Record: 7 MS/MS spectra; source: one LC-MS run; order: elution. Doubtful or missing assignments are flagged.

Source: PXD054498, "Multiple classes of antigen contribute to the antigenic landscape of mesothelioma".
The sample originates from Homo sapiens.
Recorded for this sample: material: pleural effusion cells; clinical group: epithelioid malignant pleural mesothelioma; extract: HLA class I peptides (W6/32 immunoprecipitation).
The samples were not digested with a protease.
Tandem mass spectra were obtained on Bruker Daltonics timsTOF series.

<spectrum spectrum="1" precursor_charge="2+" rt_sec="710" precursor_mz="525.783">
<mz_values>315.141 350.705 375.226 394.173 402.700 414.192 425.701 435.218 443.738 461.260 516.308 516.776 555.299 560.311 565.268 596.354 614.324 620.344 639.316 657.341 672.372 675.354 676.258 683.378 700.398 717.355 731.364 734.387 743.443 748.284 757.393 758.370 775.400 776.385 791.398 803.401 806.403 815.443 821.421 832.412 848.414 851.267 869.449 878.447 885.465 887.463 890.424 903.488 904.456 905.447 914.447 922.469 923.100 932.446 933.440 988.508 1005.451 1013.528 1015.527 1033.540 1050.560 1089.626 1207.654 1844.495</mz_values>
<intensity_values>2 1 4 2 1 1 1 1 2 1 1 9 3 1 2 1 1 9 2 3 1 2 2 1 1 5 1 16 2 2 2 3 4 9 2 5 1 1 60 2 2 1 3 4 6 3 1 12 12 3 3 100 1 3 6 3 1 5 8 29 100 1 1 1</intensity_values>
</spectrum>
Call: unidentified

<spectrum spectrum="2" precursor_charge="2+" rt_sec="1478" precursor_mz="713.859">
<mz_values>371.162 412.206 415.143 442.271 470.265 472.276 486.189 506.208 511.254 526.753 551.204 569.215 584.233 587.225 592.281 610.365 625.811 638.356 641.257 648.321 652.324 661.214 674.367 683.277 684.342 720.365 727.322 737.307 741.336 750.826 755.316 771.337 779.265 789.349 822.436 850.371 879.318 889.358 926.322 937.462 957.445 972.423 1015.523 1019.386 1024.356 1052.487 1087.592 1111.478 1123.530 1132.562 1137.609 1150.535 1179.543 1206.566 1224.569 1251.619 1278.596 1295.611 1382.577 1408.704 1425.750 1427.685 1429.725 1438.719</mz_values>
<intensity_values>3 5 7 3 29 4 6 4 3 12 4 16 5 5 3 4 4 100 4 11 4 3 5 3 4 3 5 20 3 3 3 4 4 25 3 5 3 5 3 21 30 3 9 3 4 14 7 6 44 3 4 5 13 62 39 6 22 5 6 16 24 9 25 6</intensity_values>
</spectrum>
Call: no peptide assigned

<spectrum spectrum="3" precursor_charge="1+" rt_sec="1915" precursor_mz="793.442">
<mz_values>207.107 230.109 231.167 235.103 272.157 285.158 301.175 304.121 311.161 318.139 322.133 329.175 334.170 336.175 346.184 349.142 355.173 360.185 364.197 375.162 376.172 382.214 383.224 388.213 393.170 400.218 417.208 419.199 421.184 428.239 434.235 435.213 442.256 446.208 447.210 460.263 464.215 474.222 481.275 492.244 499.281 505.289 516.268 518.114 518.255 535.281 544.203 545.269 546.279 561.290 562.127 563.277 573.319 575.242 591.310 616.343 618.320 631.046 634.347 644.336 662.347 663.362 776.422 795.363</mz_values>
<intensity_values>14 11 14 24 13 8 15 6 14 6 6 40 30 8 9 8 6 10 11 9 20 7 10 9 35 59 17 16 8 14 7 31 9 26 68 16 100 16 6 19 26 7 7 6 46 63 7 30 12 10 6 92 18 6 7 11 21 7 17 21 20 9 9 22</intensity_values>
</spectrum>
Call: YAVTGAVL
Reliability: 0.95
Explained intensity: 42%
What each peak is: 563.277 (b(6)); 535.281 (a(6)); 329.175 (internal AVTG); 435.213 (b(4)); 545.269 (b(6)-H2O); 334.170 (b(3)); 235.103 (b(2)); 644.336 (b(7)-H2O); 662.347 (b(7)); 492.244 (b(5)); 634.347 (a(7)); 417.208 (b(4)-H2O); 474.222 (b(5)-H2O); 460.263 (y(5)); 207.107 (a(2)); 231.167 (y(2)); 272.157 (internal AVT); 546.279 (b(6)-H2O 13C); 230.109 (internal TGA); 442.256 (y(5)-H2O); 776.422 (precursor-NH3)

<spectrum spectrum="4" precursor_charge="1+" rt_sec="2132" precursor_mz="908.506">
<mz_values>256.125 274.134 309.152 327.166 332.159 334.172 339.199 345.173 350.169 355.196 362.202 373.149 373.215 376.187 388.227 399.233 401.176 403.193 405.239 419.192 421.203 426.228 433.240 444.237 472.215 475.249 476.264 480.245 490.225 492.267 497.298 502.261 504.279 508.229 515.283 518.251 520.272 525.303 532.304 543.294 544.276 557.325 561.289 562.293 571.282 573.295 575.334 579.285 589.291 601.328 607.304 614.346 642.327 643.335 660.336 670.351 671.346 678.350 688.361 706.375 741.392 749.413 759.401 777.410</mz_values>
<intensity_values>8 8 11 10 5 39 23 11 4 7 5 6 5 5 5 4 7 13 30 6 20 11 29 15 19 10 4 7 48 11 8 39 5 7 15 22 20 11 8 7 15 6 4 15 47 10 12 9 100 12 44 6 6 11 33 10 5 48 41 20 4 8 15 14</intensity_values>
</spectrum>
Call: VAYVSSVAL
Reliability: 0.98
Explained intensity: 47%
What each peak is: 589.291 (b(6)-H2O); 607.304 (b(6)); 688.361 (b(7)-H2O); 502.261 (b(5)-H2O); 334.172 (b(3)); 405.239 (a(4)); 433.240 (b(4)); 421.203 (internal AYVS); 706.375 (b(7)); 520.272 (b(5)); 759.401 (b(8)-H2O); 777.410 (b(8)); 575.334 (y(6)); 345.173 (internal SSVA); 256.125 (internal VSS-H2O); 749.413 (a(8)); 274.134 (internal VSS); 557.325 (y(6)-H2O); 332.159 (internal YVS-H2O); 476.264 (y(5)); 350.169 (internal YVS)

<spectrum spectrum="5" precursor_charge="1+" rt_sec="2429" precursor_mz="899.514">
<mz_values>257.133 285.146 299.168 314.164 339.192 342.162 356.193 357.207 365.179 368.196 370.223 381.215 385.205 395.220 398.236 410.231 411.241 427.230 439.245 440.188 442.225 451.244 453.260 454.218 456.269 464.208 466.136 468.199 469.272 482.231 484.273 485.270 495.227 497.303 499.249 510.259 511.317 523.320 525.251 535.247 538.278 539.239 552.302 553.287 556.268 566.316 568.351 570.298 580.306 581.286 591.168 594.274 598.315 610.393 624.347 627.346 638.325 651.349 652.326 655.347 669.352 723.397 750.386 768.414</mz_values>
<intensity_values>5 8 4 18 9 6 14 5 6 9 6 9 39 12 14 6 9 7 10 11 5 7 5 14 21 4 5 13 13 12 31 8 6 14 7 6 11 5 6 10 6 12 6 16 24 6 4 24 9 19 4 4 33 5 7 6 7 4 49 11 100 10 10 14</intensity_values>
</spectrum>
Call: AEIAVNAVL
Reliability: 0.95
Explained intensity: 44%
What each peak is: 669.352 (b(7)); 652.326 (b(7)-NH3); 385.205 (b(4)); 598.315 (b(6)); 484.273 (b(5)); 581.286 (b(6)-NH3); 314.164 (internal EIA); 356.193 (internal AVNA); 398.236 (y(4)-H2O); 768.414 (b(8)); 580.306 (b(6)-H2O); 485.270 (b(5) 13C); 357.207 (a(4))

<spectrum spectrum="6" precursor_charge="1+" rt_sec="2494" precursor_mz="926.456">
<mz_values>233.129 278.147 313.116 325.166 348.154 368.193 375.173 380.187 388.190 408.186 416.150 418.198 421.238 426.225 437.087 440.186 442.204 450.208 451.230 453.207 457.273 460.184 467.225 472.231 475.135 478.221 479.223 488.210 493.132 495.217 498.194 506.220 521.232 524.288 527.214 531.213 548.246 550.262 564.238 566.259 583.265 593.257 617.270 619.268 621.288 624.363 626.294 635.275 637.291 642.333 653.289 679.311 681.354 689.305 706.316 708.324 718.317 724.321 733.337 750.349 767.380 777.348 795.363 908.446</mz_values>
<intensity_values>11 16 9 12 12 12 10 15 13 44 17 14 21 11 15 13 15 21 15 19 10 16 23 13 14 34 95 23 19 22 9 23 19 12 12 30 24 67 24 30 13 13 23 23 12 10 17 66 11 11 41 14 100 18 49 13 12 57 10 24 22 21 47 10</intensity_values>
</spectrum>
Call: ASSPYFAAL
Reliability: 0.95
Explained intensity: 51%
What each peak is: 681.354 (y(6)); 479.223 (internal PYFA); 550.262 (internal PYFAA); 635.275 (b(6)-H2O); 724.321 (b(7)); 706.316 (b(7)-H2O); 795.363 (b(8)); 408.186 (internal PYF); 653.289 (b(6)); 478.221 (a(5)); 506.220 (b(5)); 488.210 (b(5)-H2O); 495.217 (internal SPYF); 777.348 (b(8)-H2O); 421.238 (y(4)); 453.207 (internal YFAA); 348.154 (internal SPY); 908.446 (precursor-H2O)

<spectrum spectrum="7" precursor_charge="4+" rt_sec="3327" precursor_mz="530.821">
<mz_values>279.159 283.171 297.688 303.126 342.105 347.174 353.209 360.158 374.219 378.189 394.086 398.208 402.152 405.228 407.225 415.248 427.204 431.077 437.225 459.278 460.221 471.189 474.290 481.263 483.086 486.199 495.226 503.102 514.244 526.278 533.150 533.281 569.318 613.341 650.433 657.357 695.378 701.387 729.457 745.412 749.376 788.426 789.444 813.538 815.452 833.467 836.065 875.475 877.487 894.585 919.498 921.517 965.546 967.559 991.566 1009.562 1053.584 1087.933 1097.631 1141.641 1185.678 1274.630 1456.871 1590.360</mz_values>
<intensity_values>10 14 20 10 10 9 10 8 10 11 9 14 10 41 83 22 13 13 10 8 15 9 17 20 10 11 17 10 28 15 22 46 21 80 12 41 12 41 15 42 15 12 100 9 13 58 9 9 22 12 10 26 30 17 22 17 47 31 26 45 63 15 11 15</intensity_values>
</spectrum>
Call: no peptide assigned